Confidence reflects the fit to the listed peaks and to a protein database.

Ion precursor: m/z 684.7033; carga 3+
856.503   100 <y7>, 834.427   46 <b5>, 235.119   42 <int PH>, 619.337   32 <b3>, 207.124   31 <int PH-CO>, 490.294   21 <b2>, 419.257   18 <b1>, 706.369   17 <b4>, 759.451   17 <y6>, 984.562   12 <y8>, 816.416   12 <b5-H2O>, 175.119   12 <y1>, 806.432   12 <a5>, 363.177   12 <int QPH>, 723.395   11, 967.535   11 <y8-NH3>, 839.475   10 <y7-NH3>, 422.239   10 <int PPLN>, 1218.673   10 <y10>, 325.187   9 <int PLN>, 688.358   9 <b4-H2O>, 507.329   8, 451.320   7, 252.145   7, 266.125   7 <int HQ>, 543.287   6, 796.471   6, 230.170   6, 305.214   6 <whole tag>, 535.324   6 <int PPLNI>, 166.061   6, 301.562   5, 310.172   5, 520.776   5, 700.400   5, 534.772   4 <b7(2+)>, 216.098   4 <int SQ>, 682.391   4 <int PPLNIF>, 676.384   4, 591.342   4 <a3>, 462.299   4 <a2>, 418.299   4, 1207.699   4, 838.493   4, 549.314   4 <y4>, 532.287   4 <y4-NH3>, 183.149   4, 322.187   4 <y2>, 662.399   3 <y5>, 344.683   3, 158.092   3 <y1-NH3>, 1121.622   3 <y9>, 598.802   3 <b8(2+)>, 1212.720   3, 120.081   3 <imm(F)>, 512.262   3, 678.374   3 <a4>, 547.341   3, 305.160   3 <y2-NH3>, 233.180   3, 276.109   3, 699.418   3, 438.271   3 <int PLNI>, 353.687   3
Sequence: (tmtpro)-NAESQPHQPPLNIFR
Match confidence: 99%
Precursor error: +0.4 ppm; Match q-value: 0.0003; From protein: Regulating synaptic membrane exocytosis protein 1 (Rims1, Q9JIR4); Neutral mass: 2051.088 Da; Order not shown by the fragments: N12-I13

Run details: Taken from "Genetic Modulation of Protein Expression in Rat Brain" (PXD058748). In terms of species, the sample is from Rattus norvegicus. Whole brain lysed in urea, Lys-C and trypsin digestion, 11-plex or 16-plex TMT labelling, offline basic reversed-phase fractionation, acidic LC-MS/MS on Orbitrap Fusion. Conditions of this sample: material: whole brain. enzyme=trypsin. Fragmentation by HCD; spectra measured on Orbitrap Fusion.